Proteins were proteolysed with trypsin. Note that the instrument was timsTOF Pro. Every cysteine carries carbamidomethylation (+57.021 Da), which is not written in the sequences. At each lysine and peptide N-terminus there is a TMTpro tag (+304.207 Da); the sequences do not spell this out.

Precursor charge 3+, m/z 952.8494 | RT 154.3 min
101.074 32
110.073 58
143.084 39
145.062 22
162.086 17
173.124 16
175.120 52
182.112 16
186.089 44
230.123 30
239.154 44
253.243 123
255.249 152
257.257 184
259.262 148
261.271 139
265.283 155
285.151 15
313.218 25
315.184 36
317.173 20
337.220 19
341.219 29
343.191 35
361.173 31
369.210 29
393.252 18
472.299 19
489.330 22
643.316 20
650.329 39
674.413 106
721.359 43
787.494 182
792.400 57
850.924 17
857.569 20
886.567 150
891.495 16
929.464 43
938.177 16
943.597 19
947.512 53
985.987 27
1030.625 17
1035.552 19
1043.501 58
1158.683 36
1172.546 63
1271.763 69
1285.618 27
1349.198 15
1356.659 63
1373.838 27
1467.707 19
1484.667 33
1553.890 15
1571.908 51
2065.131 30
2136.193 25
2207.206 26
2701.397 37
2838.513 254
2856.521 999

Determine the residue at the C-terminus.
R = arginine.

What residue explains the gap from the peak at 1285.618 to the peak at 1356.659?
Here the gap is 71.041, a match for alanine (A) with its residue mass of 71.037.

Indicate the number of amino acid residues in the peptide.
It has 24 residues.

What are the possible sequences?
1. ALGQLVGSQLTQALENHAAAFQER, probability 0.99

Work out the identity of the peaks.
ion	m/z
y1	175.120
y5	650.329
y6	721.359
y7	792.400
y8	929.464
y9	1043.501
y10	1172.546
y11	1285.618
y11²⁺	643.316
y12	1356.659
y18²⁺	985.987
b2	489.330
b4	674.413
b5	787.494
b6	886.567
b7	943.597
b8	1030.625
b9	1158.683
b10	1271.763
b13	1571.908
b17	2065.131
b18	2136.193
b19	2207.206
y13-NH3	1467.707
b13-H2O	1553.890
precursor	2856.521
int QLV	341.219
Imm-H	110.073

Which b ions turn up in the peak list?
b2, b4, b5, b6, b7, b8, b9, b10, b13, b17, b18 and b19.